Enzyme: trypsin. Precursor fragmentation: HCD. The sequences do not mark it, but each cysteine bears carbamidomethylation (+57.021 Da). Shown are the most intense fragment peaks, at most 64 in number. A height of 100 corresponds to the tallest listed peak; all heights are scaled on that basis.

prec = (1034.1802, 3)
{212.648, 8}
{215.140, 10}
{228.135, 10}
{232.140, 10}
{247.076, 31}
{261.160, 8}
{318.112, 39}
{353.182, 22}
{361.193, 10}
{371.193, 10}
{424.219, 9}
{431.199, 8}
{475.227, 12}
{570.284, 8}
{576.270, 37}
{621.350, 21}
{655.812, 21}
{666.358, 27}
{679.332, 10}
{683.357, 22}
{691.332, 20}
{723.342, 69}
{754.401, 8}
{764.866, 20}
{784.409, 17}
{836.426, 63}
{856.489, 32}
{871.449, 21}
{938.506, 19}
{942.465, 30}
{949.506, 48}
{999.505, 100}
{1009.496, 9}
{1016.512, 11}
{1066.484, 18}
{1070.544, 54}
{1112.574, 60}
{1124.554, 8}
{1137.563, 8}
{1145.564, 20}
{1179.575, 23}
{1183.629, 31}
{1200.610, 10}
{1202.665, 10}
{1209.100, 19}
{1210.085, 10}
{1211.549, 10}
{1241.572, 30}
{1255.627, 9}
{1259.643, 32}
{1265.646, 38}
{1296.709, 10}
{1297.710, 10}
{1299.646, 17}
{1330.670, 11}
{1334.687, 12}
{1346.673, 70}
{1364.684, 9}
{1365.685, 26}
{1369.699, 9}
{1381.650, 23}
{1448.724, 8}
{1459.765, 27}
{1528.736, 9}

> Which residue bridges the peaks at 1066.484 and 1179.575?
The separation is 113.091, consistent with leucine or isoleucine (L/I) at residue mass 113.084.

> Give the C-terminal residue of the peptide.
Arginine (R)

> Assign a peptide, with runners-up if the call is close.
LSETSGGMFVGLMAFLLSFYLIFTNEGR - 90%

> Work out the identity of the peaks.
y2 232.140, y4 475.227, y5 576.270, y6 723.342, y7 836.426, y8 949.506, y9 1112.574, y10 1259.643, y11 1346.673, y12 1459.765, b11 1066.484, b12 1179.575, b14 1381.650

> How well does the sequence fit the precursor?
The error is -8.4 ppm relative to the theoretical m/z of 1034.1889.

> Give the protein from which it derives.
Transmembrane protein 43 (TMEM43, Q9BTV4), residues 29 to 56.